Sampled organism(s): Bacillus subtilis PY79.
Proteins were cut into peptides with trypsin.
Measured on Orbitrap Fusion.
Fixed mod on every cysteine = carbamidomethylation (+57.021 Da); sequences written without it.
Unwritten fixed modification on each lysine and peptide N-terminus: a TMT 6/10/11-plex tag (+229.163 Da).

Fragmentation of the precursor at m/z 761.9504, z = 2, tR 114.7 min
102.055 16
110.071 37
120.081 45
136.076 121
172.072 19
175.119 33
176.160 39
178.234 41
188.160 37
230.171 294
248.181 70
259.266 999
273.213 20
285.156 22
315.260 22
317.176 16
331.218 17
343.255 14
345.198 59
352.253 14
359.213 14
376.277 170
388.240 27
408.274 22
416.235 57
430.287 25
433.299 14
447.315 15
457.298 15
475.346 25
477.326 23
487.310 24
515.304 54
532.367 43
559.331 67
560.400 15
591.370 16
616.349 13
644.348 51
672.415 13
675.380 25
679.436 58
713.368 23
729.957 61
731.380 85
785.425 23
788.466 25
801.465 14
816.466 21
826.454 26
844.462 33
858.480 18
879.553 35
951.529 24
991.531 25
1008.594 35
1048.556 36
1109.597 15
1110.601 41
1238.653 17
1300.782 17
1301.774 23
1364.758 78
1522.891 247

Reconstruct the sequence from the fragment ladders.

Precursor m/z = 761.9504, charge = 2+, neutral mass = 1521.886 Da.

y series from the C-terminal end, starting value H2O + H+ (19.018):
y1 376.277: +357.259 = K(+229.16)
y2 475.346: +99.069 = V
y3 532.367: +57.021 = G
y4 679.436: +147.069 = F
y6 879.553: +200.117 = a gap (could be L/I + S, or T + V, in either order)
y7 1008.594: +129.041 = E
Last y ion to MH+: 514.30 = a gap (could be E + R, or V + W, after taking off the terminal +229.16, in either order)

Take a proton (1.007) as the start and read the b series from the N-terminus:
b1 345.198: +344.191 = D with the terminal +229.16
b2 416.235: +71.037 = A
b3 515.304: +99.069 = V
b4 644.348: +129.044 = E
b5 731.380: +87.032 = S
b6 844.462: +113.082 = L/I
b7 991.531: +147.069 = F
b8 1048.556: +57.025 = G
Subtracting water and the last b ion from MH+: 456.33 = a gap (could be K(+229.16) + V, in either order)

Answer: the peptide is DAVESIFGVK, with calculated mass 1521.881 Da. The steps do not tell L from I, so the letters chosen there are not shown by the ladders.

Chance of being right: 0.99
What each peak is:
102.055,imm E
120.081,imm F
230.171,tag ion
345.198,b1+
376.277,y1+
388.240,a2+
416.235,b2+
475.346,y2+
487.310,a3+
515.304,b3+
532.367,y3+
616.349,a4+
644.348,b4+
679.436,y4+
713.368,b5-H2O+
731.380,b5+
816.466,a6+
826.454,b6-H2O+
844.462,b6+
879.553,y6+
991.531,b7+
1008.594,y7+
1048.556,b8+
1522.891,precursor+